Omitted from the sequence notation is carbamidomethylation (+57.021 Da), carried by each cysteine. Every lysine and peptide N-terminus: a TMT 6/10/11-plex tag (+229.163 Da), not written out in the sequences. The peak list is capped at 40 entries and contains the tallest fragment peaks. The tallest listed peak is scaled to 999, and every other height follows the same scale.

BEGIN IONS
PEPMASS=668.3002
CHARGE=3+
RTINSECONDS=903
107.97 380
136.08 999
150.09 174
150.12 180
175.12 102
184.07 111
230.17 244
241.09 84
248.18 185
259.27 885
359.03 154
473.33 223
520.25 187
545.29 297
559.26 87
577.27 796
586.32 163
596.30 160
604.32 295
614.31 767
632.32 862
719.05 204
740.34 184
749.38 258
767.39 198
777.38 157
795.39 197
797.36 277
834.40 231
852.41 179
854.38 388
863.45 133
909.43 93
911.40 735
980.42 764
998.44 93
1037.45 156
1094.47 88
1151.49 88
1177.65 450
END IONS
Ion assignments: 136.08 imm(Y), 175.12 y1, 184.07 int GGS[-18.0106], 230.17 cleaved tag, 241.09 int GGGS[-18.0106], 520.25 y6, 545.29 b5, 559.26 y7-H2O, 577.27 y7, 614.31 b6-H2O, 632.32 b6, 740.34 y8, 767.39 a7, 777.38 b7-H2O, 795.39 b7, 797.36 y9, 834.40 b8-H2O, 852.41 b8, 854.38 y10, 909.43 b9, 911.40 y11, 980.42 y12, 1037.45 y13, 1094.47 y14, 1151.49 y15
Best hit: GGSGGSYGGGGS[-18.0106]GGGYGGGSGSR
Reliability: 85%
Close rivals: something unlisted (prob. 15%)
Modified residues: dehydration on S12; Theoretical neutral mass: 2001.8728 Da; Precursor mass error: +3.0 ppm; Intensity explained: 68%; Bond coverage: 14 of 22; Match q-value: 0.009; Protein: Keratin, type I cytoskeletal 9 (KRT9, P35527); Protein positions: 491-513; Protein's organism: Homo sapiens; Measured neutral mass: 2001.879 Da; Order taken from the database: G1-G5, G18-S22

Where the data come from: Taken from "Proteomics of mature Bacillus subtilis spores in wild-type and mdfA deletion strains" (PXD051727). Species sampled: Bacillus subtilis PY79. Conditions of this sample: strain: PY79; material: mature spores; extract: high pH reversed-phase peptide fraction; fraction: 4. Proteins were digested with trypsin. Spectra were acquired on Orbitrap Fusion.